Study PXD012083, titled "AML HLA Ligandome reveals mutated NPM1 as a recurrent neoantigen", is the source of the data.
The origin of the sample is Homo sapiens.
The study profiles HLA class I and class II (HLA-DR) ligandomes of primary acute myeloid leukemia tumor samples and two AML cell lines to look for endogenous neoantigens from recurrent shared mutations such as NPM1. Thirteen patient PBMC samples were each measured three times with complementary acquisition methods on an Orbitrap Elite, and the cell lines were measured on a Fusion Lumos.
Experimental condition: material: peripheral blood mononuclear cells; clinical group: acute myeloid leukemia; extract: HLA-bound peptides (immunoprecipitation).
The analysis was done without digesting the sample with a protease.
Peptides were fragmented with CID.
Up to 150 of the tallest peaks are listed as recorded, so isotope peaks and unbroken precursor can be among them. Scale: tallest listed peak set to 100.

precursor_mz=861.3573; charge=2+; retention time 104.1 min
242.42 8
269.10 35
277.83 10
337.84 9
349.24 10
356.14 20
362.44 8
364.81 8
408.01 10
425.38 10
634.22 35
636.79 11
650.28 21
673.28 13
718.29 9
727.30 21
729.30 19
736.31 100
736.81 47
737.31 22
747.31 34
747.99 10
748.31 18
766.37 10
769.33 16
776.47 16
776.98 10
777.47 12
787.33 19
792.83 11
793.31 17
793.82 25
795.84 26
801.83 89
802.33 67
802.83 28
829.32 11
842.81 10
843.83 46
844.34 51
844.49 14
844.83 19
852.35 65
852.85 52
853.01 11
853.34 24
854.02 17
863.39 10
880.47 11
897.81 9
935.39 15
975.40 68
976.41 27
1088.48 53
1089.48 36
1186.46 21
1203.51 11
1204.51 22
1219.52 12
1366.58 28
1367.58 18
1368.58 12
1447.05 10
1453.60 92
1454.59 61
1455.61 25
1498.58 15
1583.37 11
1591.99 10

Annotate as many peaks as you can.
269.10 [b2] | 356.14 [b3] | 634.22 [b5] | 650.28 [b11(2+)] | 718.29 [y13-H2O(2+)] | 727.30 [y13(2+)] | 729.30 [b6-H2O] | 736.31 [b13(2+)] | 736.81 [b13(2+) 13C] | 737.31 [b13(2+) 13C2] | 747.31 [b6] | 769.33 [y7-H2O] | 787.33 [y7] | 792.83 [b14-H2O(2+)] | 793.31 [b14-NH3(2+)] | 793.82 [b14-NH3(2+) 13C] | 795.84 [y14(2+)] | 801.83 [b14(2+)] | 802.33 [b14(2+) 13C] | 852.35 [p-H2O(2+)] | 852.85 [p-H2O(2+) 13C] | 935.39 [b8] | 975.40 [y9] | 976.41 [y9 13C] | 1088.48 [y10] | 1089.48 [y10 13C] | 1186.46 [b10] | 1203.51 [y11] | 1366.58 [y12] | 1367.58 [y12 13C] | 1368.58 [y12 13C2] | 1453.60 [y13] | 1454.59 [y13 13C]

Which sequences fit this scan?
{"MHSYDLGMNHLGDMT": "99%"}

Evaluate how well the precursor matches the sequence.
Expected m/z 861.3577; deviation -0.4 ppm.

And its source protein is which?
Cathepsin S (CTSS, P25774), residues 70 to 84.

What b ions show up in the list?
b2, b3, b5, b6, b8, b10, b11, b13 and b14.

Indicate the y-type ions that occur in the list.
y7, y9, y10, y11, y12, y13 and y14.